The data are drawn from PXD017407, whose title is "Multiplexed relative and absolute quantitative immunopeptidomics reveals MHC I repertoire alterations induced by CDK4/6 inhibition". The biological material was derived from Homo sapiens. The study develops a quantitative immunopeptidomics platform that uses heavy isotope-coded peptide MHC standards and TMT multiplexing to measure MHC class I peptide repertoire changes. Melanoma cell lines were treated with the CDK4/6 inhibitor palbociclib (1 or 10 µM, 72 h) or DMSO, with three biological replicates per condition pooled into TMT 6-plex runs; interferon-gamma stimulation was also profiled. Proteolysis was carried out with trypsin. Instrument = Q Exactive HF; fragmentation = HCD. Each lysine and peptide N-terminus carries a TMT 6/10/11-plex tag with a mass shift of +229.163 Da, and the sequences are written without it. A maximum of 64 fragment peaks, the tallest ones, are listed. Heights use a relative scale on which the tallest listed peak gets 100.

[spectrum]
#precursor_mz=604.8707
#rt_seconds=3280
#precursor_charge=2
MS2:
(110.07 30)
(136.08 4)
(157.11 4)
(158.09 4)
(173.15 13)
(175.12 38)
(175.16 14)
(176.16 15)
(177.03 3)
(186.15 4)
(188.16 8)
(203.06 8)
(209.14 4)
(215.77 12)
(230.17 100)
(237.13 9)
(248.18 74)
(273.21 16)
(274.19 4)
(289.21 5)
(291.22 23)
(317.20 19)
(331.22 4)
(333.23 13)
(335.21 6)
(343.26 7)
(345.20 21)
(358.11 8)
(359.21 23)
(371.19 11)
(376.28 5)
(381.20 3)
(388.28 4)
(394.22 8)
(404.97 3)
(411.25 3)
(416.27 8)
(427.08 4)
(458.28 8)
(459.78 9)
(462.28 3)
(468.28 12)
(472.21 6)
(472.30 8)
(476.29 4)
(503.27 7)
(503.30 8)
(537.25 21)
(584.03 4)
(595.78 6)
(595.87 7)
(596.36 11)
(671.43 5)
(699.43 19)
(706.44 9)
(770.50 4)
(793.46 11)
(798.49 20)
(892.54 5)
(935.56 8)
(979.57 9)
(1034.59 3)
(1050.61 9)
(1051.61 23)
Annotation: y1 +R 175.12, y2 +V 274.19, y3 +H 411.25, y6 +PVV 706.44, y7 +S 793.46, y8 +V 892.54, b1 +S 317.20, b2 +V 416.27, b3 +S 503.30, b5 +PV 699.43, b6 +V 798.49, b7 +H 935.56, b7 2+ 468.28, y1-H2O 157.11, y1-NH3 158.09, y3-NH3 394.22, a1 289.21, a2 388.28, a5 671.43, a6 770.50, p-H2O 2+ 595.87, p-NH3 2+ 596.36, immonium H 110.07, tag ion 230.17
Peptide matches: {"SVSPVVHVR": "99%"}
Mods: only the fixed ones; Molecular formula: C51[13C]4H94N15[15N]O14; Intensity explained: 44%; Protein: Heterogeneous nuclear ribonucleoprotein L-like (HNRNPLL, Q8WVV9); Residues: 73-81; Protein's organism: Homo sapiens; Specificity: one end was not made by the enzyme